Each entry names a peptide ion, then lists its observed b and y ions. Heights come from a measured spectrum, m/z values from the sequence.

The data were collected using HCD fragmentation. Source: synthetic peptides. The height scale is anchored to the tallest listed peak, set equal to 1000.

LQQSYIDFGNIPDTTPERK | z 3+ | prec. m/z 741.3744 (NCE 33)
[147.11:64] (y1)
[242.15:347] (b2)
[265.16:14] (y4(2+))
[303.21:49] (y2)
[370.21:87] (b3)
[457.24:20] (b4)
[472.25:266] (y8(2+))
[528.79:24] (y9(2+))
[529.31:225] (y4)
[614.32:29] (y11(2+))
[620.30:52] (b5)
[630.36:68] (y5)
[687.85:38] (y12(2+))
[731.40:265] (y6)
[733.39:36] (b6)
[745.37:53] (y13(2+))
[801.91:38] (y14(2+))
[846.43:112] (y7)
[848.41:51] (b7)
[883.44:26] (y15(2+))
[926.96:26] (y16(2+))
[943.48:1000] (y8)
[990.99:31] (y17(2+))
[995.48:20] (b8)
[1038.51:18] (b18(2+))
[1056.57:46] (y9)
[1166.55:26] (b10)
[1170.61:27] (y10)
[1227.63:82] (y11)
[1374.70:46] (y12)
[1489.73:67] (y13)
[1491.71:21] (b13)
[1602.81:17] (y14)

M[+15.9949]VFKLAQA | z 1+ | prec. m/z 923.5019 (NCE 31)
[247.11:1000] (b2)
[394.18:946] (b3)
[522.27:436] (b4)
[530.33:323] (y5)
[635.36:838] (b5)
[677.40:499] (y6)
[706.40:353] (b6)
[834.45:207] (b7)

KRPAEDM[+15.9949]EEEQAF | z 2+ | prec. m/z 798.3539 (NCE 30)
[166.09:260] (y1)
[237.12:200] (y2)
[285.20:243] (b2)
[365.18:88] (y3)
[422.70:17] (b7(2+))
[453.29:34] (b4)
[487.22:61] (b8(2+))
[494.22:27] (y4)
[551.75:229] (b9(2+))
[582.34:106] (b5)
[616.27:399] (b10(2+))
[680.30:1000] (b11(2+))
[697.36:228] (b6)
[715.81:915] (b12(2+))
[844.40:59] (b7)
[899.35:21] (y7)
[973.44:99] (b8)
[1102.48:157] (b9)
[1231.53:199] (b10)
[1311.50:32] (y11)
[1359.58:49] (b11)

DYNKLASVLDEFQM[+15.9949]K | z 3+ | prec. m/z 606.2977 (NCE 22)
[147.11:175] (y1)
[279.10:194] (b2)
[294.15:112] (y2)
[407.18:199] (y6(2+))
[422.21:101] (y3)
[446.23:170] (b8(2+))
[463.72:546] (y7(2+))
[502.77:154] (b9(2+))
[513.25:90] (y8(2+))
[560.29:99] (b10(2+))
[569.28:398] (y4)
[624.81:84] (b11(2+))
[698.32:356] (y5)
[705.36:81] (b6)
[769.90:197] (y13(2+))
[792.39:318] (b7)
[813.34:1000] (y6)
[891.46:721] (b8)
[926.43:468] (y7)
[1004.54:95] (b9)

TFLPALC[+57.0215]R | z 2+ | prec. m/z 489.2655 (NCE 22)
[175.12:6] (y1)
[249.12:634] (b2)
[308.67:210] (y5(2+))
[335.15:8] (y2)
[362.21:227] (b3)
[365.21:246] (y6(2+))
[438.74:4] (y7(2+))
[448.23:10] (y3)
[459.26:3] (b4)
[519.27:26] (y4)
[530.30:3] (b5)
[616.32:1000] (y5)
[643.38:2] (b6)
[729.41:245] (y6)
[876.48:4] (y7)

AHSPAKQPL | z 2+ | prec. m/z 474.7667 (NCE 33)
[132.10:364] (y1)
[209.10:933] (b2)
[229.15:1000] (y2)
[296.14:410] (b3)
[357.21:26] (y3)
[439.25:28] (y8(2+))
[464.23:39] (b5)
[592.32:77] (b6)
[653.40:161] (y6)
[720.38:86] (b7)
[740.43:149] (y7)

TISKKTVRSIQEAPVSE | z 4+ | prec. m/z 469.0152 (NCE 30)
[148.06:558] (y1)
[215.14:87] (b2)
[235.09:438] (y2)
[302.17:12] (b3)
[414.92:41] (b11(3+))
[457.94:152] (b12(3+))
[481.62:213] (b13(3+))
[513.97:39] (b14(3+))
[576.00:30] (b16(3+))
[621.88:109] (b11(2+))
[686.40:373] (b12(2+))
[721.92:1000] (b13(2+))
[770.45:26] (b14(2+))
[819.98:68] (b15(2+))

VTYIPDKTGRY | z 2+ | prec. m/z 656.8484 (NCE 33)
[182.08:4] (y1)
[201.12:71] (b2)
[312.68:5] (y5(2+))
[338.18:3] (y2)
[364.19:83] (b3)
[370.19:6] (y6(2+))
[395.20:14] (y3)
[418.72:186] (y7(2+))
[475.26:53] (y8(2+))
[477.27:10] (b4)
[496.25:35] (y4)
[556.79:16] (y9(2+))
[566.31:4] (b10(2+))
[607.31:51] (y10(2+))
[624.35:195] (y5)
[739.37:49] (y6)
[836.43:1000] (y7)
[949.51:83] (y8)
[1112.57:79] (y9)
[1213.62:13] (y10)

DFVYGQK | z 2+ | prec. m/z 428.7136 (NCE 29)
[147.11:96] (y1)
[248.13:5] (y4(2+))
[263.10:543] (b2)
[275.17:52] (y2)
[297.67:29] (y5(2+))
[332.19:322] (y3)
[362.17:77] (b3)
[371.20:13] (y6(2+))
[495.26:909] (y4)
[594.32:1000] (y5)
[741.39:15] (y6)

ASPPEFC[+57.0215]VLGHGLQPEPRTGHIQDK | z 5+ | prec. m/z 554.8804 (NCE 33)
[147.11:375] (y1)
[159.08:229] (b2)
[262.14:348] (y2)
[351.19:388] (y9(3+))
[390.20:129] (y3)
[426.56:158] (y11(3+))
[503.28:171] (y4)
[526.29:1000] (y9(2+))
[571.63:211] (y15(3+))
[590.64:162] (y16(3+))
[590.81:106] (y10(2+))
[628.33:256] (y17(3+))
[639.33:620] (y11(2+))
[640.34:256] (y5)
[658.33:107] (b18(3+))
[703.36:100] (y12(2+))
[763.72:86] (y20(3+))
[788.42:433] (y14(2+))
[806.74:104] (y21(3+))
[856.95:173] (y15(2+))
[885.46:227] (y16(2+))
[900.45:92] (y24(3+))
[942.00:140] (y17(2+))
[991.53:99] (y18(2+))
[1051.56:119] (y9)
[1277.66:154] (y11)

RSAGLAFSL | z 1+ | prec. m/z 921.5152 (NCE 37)
[219.13:394] (y2)
[244.14:423] (b2)
[315.18:300] (b3)
[366.20:125] (y3)
[372.20:434] (b4)
[485.28:441] (b5)
[556.32:395] (b6)
[703.39:379] (b7)
[790.42:1000] (b8)

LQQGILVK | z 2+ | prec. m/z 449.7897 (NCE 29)
[147.11:273] (y1)
[236.68:1] (y4(2+))
[242.15:656] (b2)
[246.18:225] (y2)
[329.22:10] (y6(2+))
[359.27:321] (y3)
[370.21:49] (b3)
[393.25:111] (y7(2+))
[427.23:35] (b4)
[472.35:41] (y4)
[529.37:411] (y5)
[540.31:42] (b5)
[653.40:16] (b6)
[657.43:1000] (y6)
[785.49:180] (y7)

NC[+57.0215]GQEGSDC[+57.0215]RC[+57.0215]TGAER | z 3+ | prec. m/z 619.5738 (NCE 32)
[175.12:33] (y1)
[275.08:167] (b2)
[332.10:30] (b3)
[505.22:299] (y8(2+))
[562.73:45] (y9(2+))
[606.25:56] (y10(2+))
[634.76:379] (y11(2+))
[699.28:286] (y12(2+))
[763.31:79] (y13(2+))
[791.82:1000] (y14(2+))
[871.84:41] (y15(2+))